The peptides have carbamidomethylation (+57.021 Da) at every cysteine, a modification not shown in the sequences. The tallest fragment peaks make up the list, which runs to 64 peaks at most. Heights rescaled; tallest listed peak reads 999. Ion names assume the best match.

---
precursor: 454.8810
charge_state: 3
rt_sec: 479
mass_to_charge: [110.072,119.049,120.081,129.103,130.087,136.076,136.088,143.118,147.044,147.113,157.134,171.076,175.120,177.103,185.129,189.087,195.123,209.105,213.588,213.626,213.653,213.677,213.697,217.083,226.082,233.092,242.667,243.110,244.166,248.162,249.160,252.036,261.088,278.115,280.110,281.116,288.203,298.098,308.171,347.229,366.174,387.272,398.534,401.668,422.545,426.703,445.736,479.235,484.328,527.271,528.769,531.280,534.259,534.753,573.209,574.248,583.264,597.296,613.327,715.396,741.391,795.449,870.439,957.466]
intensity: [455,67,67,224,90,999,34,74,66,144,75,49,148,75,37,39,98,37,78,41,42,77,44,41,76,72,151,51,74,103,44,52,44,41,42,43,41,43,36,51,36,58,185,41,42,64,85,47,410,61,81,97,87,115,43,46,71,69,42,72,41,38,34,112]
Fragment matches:
* 136.076 = immonium Y
* 110.072 = immonium H
* 129.103 = y1-H2O
* 147.113 = y1
* 534.753 = y9-NH3(2+)
* 957.466 = y8
* 248.162 = y2
* 130.087 = y1-NH3
* 534.259 = y9-H2O(2+)
* 347.229 = y3
* 479.235 = y8(2+)
* 261.088 = b2-NH3
* 613.327 = y5
* 278.115 = b2
* 741.391 = y6
* 870.439 = y7
Candidate: YNQSEQEHVTK
Assignment confidence: 99%
Competing matches: none
Modified residues: none
Elemental formula: C57H87N17O22
Precursor error: +0.0 ppm
Share of listed intensity explained: 44%
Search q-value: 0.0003
Protein: Tetraspanin (cd151l, Q6P031)
Position in protein: 134-144
Order not shown by the fragments: Y1-N2, E7-H8

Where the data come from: This one is from Danio rerio. Conditions of this sample: material: gastrointestinal tract. The protease used was trypsin. These are HCD spectra acquired on Q Exactive HF.